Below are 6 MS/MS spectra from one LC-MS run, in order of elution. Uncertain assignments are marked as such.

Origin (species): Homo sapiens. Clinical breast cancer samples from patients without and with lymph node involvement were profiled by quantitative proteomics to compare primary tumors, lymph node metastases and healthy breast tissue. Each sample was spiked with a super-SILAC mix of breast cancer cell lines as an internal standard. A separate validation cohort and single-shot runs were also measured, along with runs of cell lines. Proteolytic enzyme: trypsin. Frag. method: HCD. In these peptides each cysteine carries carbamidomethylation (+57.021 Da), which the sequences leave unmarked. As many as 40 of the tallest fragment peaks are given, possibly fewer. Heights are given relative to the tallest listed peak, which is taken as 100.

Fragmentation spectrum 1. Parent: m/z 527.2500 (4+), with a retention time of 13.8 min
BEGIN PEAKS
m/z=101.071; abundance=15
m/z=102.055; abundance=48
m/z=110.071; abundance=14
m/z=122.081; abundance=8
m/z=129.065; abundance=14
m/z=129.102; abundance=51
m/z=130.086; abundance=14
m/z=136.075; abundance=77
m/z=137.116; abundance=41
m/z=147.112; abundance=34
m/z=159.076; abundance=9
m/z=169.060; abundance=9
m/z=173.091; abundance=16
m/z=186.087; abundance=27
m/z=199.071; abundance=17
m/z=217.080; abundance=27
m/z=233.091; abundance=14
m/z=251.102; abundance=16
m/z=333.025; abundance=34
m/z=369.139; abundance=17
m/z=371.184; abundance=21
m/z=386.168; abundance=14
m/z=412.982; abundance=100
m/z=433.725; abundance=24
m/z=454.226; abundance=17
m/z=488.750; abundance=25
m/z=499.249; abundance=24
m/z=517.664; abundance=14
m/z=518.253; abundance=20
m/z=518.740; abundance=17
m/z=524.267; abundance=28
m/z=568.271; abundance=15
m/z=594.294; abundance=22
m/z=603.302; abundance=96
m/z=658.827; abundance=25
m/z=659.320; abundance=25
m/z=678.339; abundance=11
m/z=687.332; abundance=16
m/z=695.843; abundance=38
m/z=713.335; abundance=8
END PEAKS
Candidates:
1. QEAGISEGQGTAGEEEEKKK picked at isotope +1 - 0.65
2. QEAGISEGQ(deam)GTAGEEEEKKK - 0.15
3. Q(deam)EAGISEGQGTAGEEEEKKK - 0.10
Assigned peaks, assuming the first:
- 147.112: y1
- 488.750: y8(2+)
- 524.267: y9(2+)
- 603.302: y11(2+)
- 695.843: y13(2+)
- 386.168: b4
- 499.249: b5
- 129.102: y1-18
- 130.086: y1-17
- 594.294: y11-18(2+)
- 687.332: y13-17(2+)
- 369.139: b4-17
- 568.271: b6-18
- 101.071: a1
- 102.055: immonium E

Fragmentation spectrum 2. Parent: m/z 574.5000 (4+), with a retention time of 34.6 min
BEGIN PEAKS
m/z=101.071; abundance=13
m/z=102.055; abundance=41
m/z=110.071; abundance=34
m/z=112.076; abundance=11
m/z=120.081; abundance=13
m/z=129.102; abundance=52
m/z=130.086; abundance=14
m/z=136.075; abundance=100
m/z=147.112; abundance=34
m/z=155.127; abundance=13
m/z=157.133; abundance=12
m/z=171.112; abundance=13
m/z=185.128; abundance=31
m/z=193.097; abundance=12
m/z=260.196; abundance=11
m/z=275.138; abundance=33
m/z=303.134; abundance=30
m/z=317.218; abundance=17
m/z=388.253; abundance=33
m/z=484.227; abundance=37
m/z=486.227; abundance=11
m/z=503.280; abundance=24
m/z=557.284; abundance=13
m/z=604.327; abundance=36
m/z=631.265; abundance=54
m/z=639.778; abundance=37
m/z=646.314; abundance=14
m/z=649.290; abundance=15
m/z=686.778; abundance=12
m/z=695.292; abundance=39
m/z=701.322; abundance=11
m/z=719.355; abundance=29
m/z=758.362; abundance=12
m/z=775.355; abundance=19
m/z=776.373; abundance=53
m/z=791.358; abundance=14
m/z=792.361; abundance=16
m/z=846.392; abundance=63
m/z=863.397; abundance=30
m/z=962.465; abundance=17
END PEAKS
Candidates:
1. KDQGGYTMHQDQEGDTDAGLK picked at isotope +1 - 0.55
2. KDQGGYTMHQDQ(deam)EGDTDAGLK - 0.30
Assigned peaks, assuming the first:
- 147.112: y1
- 260.196: y2
- 317.218: y3
- 388.253: y4
- 503.280: y5
- 604.327: y6
- 719.355: y7
- 776.373: y8
- 486.227: b5
- 649.290: b6
- 631.265: b11(2+)
- 695.292: b12(2+)
- 129.102: y1-18
- 130.086: y1-17
- 758.362: y8-18
- 686.778: b12-17(2+)
- 171.112: internal GL
- 101.071: immonium Q
- 102.055: immonium E
- 110.071: immonium H
- 136.075: immonium Y

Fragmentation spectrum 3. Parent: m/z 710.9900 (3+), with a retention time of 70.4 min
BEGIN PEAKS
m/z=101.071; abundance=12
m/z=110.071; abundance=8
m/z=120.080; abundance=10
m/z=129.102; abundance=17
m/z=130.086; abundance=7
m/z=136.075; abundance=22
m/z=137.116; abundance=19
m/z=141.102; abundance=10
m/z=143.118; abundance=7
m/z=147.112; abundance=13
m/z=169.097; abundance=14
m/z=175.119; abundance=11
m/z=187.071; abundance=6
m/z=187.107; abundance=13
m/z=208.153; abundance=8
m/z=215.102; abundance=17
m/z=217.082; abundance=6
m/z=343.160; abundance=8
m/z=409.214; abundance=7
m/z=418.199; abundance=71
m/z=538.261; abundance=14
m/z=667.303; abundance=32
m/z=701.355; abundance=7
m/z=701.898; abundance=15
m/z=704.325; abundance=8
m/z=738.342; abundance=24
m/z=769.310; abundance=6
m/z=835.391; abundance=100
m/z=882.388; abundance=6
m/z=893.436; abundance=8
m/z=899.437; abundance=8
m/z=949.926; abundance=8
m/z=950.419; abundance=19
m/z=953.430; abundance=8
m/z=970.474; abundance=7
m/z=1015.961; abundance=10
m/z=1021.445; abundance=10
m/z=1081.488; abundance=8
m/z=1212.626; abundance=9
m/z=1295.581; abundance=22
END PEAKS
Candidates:
1. VDQALHTQTDADPAEEYAR picked at isotope +1 - 0.85
Order not shown by the fragments: A4-Q8, T9-A11, Y17-A18
Assigned peaks:
- 175.119: y1
- 409.214: y3
- 538.261: y4
- 667.303: y5
- 738.342: y6
- 835.391: y7
- 418.199: y7(2+)
- 950.419: y8
- 1015.961: y18(2+)
- 215.102: b2
- 343.160: b3
- 893.436: b8
- 1295.581: b12
- 949.926: y17-17(2+)
- 187.107: a2
- 141.102: internal PA-28
- 169.097: internal PA
- 187.071: internal DA
- 217.082: internal TD
- 101.071: immonium Q
- 110.071: immonium H
- 136.075: immonium Y

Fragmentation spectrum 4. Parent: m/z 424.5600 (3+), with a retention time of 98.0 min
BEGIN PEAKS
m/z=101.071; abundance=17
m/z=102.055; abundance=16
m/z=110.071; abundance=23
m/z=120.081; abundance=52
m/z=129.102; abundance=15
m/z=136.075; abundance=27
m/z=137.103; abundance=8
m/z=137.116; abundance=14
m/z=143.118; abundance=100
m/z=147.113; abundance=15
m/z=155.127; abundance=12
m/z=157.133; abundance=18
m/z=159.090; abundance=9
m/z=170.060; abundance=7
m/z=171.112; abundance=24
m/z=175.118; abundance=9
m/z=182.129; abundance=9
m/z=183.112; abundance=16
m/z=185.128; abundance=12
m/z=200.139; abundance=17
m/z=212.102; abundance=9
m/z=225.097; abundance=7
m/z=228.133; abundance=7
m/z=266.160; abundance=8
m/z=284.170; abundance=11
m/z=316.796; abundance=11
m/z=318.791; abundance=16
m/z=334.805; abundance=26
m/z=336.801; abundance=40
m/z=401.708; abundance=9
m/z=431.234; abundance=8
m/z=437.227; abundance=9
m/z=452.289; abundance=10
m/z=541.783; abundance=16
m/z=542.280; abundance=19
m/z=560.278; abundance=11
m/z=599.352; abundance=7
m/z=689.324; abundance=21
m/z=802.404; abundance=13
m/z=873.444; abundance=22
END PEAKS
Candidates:
1. GLQ(deam)VALEEFHK - 0.75
2. GLQVALEEFHK picked at isotope +1 - 0.20
The 1 Da shift has two readings: isotope or deamidation.
Assigned peaks, assuming the first:
- 147.113: y1
- 284.170: y2
- 431.234: y3
- 560.278: y4
- 689.324: y5
- 802.404: y6
- 401.708: y6(2+)
- 873.444: y7
- 437.227: y7(2+)
- 171.112: b2
- 129.102: y1-18
- 266.160: y2-18
- 542.280: y4-18
- 143.118: a2
- 157.133: internal AL-28
- 185.128: internal AL
- 102.055: immonium E
- 110.071: immonium H
- 120.081: immonium F

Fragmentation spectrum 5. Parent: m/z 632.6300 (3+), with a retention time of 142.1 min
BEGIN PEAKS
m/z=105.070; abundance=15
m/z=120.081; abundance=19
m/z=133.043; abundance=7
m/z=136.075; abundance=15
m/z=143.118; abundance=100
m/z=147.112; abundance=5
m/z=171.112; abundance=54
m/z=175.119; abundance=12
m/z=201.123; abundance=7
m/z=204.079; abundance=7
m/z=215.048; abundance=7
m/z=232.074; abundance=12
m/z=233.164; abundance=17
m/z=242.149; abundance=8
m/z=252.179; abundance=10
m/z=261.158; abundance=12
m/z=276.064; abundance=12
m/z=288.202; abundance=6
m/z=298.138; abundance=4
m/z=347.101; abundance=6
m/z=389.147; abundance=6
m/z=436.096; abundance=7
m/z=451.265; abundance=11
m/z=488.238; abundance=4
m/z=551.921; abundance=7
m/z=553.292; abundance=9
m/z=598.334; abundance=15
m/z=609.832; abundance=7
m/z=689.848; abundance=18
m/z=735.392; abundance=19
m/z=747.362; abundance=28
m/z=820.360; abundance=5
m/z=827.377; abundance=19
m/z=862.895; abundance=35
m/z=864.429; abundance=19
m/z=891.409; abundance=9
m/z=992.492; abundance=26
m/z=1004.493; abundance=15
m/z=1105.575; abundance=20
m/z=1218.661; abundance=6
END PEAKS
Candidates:
1. AVACDCLLQEHFYLR picked at isotope +1 - 0.90
Order not shown by the fragments: A1-V2
Assigned peaks:
- 175.119: y1
- 288.202: y2
- 451.265: y3
- 598.334: y4
- 735.392: y5
- 864.429: y6
- 992.492: y7
- 1105.575: y8
- 553.292: y8(2+)
- 1218.661: y9
- 609.832: y9(2+)
- 689.848: y10(2+)
- 747.362: y11(2+)
- 827.377: y12(2+)
- 551.921: y12(3+)
- 862.895: y13(2+)
- 171.112: b2
- 242.149: b3
- 488.238: y7-17(2+)
- 143.118: a2
- 204.079: internal AC-28
- 232.074: internal AC
- 276.064: internal CD
- 347.101: internal ACD
- 389.147: internal DCL
- 436.096: internal CDC
- 120.081: immonium F
- 133.043: immonium C(cam)
- 136.075: immonium Y

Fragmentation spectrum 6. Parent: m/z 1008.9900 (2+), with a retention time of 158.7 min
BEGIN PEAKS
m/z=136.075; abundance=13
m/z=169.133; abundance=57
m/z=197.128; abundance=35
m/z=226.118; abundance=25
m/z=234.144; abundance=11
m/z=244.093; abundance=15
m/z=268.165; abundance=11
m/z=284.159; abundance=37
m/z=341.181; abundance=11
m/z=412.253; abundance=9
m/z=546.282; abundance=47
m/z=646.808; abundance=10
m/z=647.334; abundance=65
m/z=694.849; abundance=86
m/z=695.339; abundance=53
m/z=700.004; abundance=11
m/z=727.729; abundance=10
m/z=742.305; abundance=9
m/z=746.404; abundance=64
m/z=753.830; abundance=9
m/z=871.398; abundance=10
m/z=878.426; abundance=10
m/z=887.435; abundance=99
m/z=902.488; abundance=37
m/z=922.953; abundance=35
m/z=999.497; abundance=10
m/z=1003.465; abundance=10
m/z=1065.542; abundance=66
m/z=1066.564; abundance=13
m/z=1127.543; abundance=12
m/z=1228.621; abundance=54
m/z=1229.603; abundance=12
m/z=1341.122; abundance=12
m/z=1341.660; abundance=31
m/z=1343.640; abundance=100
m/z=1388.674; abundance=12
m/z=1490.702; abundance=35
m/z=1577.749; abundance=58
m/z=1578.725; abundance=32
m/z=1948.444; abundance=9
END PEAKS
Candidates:
1. ATAPVSFN(deam)YYGVVTGPSASK - 0.90
Precursor mass error: -9.2 ppm | Order not shown by the fragments: A1-T2, G11-V12, G15-A18, S19-K20
Assigned peaks:
- 234.144: y2
- 546.282: y6
- 647.334: y7
- 746.404: y8
- 902.488: y10
- 1065.542: y11
- 1228.621: y12
- 1343.640: y13
- 1490.702: y14
- 1577.749: y15
- 887.435: y17(2+)
- 922.953: y18(2+)
- 341.181: b4
- 878.426: y17-18(2+)
- 226.118: b3-18
- 169.133: internal PV-28
- 197.128: internal PV
- 268.165: internal APV
- 284.159: internal PVS
- 136.075: immonium Y